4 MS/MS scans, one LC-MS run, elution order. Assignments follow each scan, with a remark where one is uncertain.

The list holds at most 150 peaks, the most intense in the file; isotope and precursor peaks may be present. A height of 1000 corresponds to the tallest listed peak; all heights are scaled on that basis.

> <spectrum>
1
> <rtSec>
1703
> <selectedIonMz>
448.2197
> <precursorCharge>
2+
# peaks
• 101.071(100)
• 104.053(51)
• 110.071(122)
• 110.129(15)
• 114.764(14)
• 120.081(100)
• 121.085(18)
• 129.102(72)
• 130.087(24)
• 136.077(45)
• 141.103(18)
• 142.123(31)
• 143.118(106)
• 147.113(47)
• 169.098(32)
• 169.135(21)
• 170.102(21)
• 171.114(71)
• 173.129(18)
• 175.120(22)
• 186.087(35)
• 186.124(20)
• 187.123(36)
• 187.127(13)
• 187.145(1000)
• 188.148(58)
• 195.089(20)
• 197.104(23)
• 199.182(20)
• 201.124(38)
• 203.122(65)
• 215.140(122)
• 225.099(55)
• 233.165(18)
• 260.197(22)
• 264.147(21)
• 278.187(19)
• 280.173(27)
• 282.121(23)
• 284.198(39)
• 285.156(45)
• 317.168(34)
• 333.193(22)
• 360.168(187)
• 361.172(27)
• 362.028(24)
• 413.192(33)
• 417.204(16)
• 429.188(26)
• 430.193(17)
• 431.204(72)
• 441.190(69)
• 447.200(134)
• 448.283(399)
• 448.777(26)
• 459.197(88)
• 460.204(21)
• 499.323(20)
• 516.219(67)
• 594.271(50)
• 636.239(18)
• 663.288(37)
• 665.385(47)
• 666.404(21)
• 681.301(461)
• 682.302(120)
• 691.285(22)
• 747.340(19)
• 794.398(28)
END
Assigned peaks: no assignments
Proposed peptides: none found

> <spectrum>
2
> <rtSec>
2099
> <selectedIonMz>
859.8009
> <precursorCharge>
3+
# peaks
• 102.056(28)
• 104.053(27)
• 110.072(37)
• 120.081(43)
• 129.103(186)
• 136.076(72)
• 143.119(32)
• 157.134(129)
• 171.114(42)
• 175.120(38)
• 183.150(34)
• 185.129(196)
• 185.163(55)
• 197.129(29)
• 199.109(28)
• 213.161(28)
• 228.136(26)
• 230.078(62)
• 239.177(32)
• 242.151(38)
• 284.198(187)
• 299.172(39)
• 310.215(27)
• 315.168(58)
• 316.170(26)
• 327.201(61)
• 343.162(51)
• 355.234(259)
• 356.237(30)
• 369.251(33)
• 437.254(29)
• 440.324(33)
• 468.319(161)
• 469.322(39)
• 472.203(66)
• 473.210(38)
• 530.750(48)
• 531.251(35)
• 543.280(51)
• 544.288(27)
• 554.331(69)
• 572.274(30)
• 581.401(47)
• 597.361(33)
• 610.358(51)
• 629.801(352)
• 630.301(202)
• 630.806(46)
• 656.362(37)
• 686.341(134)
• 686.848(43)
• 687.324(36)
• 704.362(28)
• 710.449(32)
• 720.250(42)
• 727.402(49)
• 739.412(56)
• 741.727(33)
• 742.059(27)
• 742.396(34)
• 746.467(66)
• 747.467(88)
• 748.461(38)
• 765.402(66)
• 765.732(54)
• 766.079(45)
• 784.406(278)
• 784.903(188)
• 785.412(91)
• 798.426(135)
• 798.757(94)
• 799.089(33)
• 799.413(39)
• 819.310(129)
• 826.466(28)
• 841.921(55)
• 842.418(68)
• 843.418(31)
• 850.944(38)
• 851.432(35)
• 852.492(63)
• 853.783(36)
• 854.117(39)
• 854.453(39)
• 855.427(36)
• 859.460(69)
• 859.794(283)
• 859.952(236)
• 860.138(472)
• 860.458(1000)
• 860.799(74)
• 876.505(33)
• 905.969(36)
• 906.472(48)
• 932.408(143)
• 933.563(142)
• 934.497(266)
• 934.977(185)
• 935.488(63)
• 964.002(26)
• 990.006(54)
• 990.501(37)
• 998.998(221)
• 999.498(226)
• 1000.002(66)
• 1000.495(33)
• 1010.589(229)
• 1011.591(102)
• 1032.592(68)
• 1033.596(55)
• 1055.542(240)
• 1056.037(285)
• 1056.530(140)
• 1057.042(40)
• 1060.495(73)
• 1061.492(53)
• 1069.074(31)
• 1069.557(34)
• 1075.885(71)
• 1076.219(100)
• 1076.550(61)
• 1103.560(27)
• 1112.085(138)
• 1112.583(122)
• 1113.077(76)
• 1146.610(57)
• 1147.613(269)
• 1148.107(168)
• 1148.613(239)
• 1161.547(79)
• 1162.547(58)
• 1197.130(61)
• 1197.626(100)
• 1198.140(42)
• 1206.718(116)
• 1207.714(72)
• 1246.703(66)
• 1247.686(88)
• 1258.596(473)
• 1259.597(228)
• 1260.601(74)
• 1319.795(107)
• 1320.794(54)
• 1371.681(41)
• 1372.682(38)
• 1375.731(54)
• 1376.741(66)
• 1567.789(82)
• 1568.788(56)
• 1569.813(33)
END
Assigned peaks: no assignments
Proposed peptides: no peptide assigned
Some peaks fit a peptide that may have been co-isolated: DGGIEVDVGEPIVVYR, 2+, precursor 858.94. Ions: 175.120 (y1), 230.078 (b3), 343.162 (b4), 437.254 (y3), 472.203 (b5), 1146.610 (y10)

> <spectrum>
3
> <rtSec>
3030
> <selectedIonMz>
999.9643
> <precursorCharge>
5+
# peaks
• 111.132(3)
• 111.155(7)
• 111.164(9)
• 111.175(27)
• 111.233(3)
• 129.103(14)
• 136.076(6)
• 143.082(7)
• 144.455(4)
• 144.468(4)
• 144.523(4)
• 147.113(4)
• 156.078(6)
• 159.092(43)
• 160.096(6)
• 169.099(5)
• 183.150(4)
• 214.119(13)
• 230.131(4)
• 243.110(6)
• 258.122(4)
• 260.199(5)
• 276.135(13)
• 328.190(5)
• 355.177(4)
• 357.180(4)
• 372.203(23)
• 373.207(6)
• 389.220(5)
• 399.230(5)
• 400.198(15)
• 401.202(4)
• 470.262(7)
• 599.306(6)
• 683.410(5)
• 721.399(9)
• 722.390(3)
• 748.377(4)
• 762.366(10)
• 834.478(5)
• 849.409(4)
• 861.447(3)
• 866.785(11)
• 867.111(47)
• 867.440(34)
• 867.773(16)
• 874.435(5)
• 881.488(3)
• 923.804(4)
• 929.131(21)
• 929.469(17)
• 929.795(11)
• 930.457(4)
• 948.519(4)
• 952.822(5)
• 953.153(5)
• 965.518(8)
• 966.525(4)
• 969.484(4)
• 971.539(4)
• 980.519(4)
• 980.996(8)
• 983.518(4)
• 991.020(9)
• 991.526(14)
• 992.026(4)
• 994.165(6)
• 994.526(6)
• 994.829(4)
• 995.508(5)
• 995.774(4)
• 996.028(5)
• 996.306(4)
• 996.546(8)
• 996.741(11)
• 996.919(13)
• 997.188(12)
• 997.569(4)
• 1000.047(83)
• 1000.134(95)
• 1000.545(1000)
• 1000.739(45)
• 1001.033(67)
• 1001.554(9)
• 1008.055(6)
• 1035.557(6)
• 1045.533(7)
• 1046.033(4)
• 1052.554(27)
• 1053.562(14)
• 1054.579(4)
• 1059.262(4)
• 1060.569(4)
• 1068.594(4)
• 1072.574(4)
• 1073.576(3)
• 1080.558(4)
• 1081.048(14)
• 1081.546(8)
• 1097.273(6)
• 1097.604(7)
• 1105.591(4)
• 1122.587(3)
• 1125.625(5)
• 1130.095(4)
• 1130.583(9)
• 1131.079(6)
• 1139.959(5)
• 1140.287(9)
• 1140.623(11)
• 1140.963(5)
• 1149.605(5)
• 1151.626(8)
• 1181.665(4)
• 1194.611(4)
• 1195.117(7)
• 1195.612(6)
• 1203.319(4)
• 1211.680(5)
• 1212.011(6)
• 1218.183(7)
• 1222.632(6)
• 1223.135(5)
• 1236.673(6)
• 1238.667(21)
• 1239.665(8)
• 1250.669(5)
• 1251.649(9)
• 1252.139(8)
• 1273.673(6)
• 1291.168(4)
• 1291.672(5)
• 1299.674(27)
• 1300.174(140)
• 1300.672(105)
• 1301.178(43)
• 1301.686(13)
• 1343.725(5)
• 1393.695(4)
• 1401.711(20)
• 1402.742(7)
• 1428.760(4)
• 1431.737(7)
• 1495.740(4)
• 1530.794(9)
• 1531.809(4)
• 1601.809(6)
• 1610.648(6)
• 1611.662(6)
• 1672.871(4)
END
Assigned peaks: no assignments
Proposed peptides: not identified
Some peaks fit a peptide that may have been co-isolated: LDVAAEYSVSMLSTAMALK, 2+, precursor 1000.51. Ions: 147.113 (y1), 260.199 (y2), 328.190 (b3), 470.262 (b5), 599.306 (b6), 762.366 (b7), 834.478 (y8), 965.518 (y9), 1052.554 (y10), 1401.711 (y13)

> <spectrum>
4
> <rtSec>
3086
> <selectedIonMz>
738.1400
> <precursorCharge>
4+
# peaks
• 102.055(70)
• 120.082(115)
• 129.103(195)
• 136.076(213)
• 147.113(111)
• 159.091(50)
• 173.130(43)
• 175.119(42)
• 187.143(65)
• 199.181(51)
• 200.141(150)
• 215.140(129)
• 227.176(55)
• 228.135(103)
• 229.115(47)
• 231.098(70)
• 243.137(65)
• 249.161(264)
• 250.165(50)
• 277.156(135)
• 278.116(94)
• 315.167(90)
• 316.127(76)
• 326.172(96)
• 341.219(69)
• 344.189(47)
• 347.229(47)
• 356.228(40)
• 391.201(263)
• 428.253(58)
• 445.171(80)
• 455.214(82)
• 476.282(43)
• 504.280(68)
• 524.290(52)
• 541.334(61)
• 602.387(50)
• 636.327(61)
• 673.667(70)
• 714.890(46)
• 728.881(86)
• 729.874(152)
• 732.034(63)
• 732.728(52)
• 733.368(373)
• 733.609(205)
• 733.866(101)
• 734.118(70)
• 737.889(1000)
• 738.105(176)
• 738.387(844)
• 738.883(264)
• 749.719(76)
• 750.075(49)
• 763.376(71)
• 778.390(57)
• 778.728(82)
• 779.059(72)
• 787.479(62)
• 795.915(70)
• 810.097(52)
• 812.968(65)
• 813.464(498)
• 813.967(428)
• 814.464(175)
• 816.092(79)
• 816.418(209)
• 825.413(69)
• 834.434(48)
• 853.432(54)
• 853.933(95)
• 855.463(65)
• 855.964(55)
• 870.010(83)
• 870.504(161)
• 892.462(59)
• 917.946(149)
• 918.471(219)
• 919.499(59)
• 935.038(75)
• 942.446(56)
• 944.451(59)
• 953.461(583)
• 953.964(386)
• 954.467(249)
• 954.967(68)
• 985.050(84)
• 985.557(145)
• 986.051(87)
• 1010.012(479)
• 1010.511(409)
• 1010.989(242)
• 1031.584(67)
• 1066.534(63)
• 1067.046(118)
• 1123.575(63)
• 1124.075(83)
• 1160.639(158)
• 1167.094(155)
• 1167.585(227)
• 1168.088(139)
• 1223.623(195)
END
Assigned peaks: no assignments
Proposed peptides: no peptide assigned

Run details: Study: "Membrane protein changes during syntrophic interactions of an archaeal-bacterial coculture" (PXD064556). Species listed for the study: Nitratidesulfovibrio vulgaris str. Hildenborough and Methanococcus maripaludis S2. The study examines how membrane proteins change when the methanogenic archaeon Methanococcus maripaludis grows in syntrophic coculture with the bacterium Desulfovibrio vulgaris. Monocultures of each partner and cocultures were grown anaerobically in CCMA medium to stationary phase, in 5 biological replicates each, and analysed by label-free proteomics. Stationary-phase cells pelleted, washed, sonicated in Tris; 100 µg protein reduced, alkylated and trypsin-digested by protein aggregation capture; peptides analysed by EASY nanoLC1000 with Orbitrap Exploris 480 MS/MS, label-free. The proteins underwent trypsin digestion. Spectra were recorded on Orbitrap Exploris 480 using HCD fragmentation.